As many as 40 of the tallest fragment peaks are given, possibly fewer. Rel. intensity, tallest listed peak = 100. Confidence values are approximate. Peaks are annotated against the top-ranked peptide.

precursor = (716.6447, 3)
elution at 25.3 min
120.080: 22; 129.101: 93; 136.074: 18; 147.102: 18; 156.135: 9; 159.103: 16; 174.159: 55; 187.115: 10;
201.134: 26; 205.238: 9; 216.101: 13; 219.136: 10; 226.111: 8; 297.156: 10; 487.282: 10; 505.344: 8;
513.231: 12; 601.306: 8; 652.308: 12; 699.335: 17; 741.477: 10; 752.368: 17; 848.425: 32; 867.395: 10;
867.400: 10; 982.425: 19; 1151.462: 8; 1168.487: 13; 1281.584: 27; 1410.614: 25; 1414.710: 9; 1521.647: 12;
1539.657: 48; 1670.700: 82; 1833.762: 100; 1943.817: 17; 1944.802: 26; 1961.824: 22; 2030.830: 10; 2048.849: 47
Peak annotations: y_5 = 752.37, y_6 = 867.40, y_7 = 982.43, y_9 = 1168.49, y_10 = 1281.58, y_11 = 1410.61, y_12 = 1539.66, y_13 = 1670.70, y_14 = 1833.76, y_15 = 1961.82, y_16 = 2048.85, y_9-NH3 = 1151.46, y_12-H2O = 1521.65, y_15-H2O = 1943.82, y_15-NH3 = 1944.80, y_16-H2O = 2030.83, b_3-H2O = 297.16, immonium Y = 136.07
Top candidate: VSQYMEELADDDEERYR
P(correct): 0.99
Mods: none | Formula: C89H134N24O36S | Monoisotopic mass: 2146.9113 Da | Precursor mass error: +0.4 ppm | Matched intensity: 55% | Bonds covered: 11 of 16 | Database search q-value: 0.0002 | Observed mass: 2146.912 Da | Peptide ends: one end was not made by the enzyme | Residues whose order the peaks leave open: A9-D10, E13-R17

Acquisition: The proteins were cleaved with trypsin.